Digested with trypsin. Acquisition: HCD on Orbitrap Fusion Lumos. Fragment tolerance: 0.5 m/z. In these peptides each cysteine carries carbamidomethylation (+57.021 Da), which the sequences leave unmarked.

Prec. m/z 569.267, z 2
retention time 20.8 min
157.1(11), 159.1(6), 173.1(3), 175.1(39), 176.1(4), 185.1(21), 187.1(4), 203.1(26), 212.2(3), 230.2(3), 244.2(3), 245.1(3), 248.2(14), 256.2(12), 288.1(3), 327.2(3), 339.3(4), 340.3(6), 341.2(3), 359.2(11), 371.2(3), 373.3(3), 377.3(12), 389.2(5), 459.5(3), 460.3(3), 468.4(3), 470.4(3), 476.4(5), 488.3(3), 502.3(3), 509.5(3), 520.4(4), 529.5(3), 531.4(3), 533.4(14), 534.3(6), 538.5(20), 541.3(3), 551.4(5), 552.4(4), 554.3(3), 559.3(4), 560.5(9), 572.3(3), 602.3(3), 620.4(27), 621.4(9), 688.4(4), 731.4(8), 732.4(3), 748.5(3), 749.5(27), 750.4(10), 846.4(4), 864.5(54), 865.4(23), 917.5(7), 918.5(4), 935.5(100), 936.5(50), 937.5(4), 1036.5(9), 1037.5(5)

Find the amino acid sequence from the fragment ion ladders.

The precursor sits at m/z 569.267 with charge 2+, so the neutral mass is 1136.519 Da.

Start at 19.018 (water plus a proton) and follow the y series from the C-terminus:
y2 248.2: +229.2 = a gap that could be D + N, or K/Q + T
y3 377.3: +129.1 = E
y4 476.4: +99.1 = V
y5 533.4: +57.0 = G
y6 620.4: +87.0 = S
y7 749.5: +129.1 = E
y8 864.5: +115.0 = D
y9 935.5: +71.0 = A
y10 1036.5: +101.0 = T
Final y -> MH+: 101.0 = T

In the b series, reading runs from the N-terminus and begins at a proton (1.007):
b2 203.1: +202.1 = a gap that could be A + M, or D + S, or T + T
b ion 389.2: +186.1 = a gap that could be W, or A + D, or E + G, or S + V

These steps get as far as TTADESGVE[gap 229.2], leaving the gaps open.

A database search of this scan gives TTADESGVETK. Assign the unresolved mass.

229.2 Da is TK, whose residues add up to 229.143.
The peptide's calculated mass is 1136.520 Da.

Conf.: confident
Ion assignments:
248.2 → y2
377.3 → y3
476.4 → y4
533.4 → y5
620.4 → y6
749.5 → y7
864.5 → y8
935.5 → y9
468.4 → y9++
1036.5 → y10
203.1 → b2
389.2 → b4
230.2 → y2-H2O
359.2 → y3-H2O
602.3 → y6-H2O
731.4 → y7-H2O
846.4 → y8-H2O
917.5 → y9-H2O
185.1 → b2-H2O
256.2 → b3-H2O
371.2 → b4-H2O
175.1 → a2
560.5 → precursor-H2O++
534.3 → y5 isotope
621.4 → y6 isotope
750.4 → y7 isotope
865.4 → y8 isotope
936.5 → y9 isotope
1037.5 → y10 isotope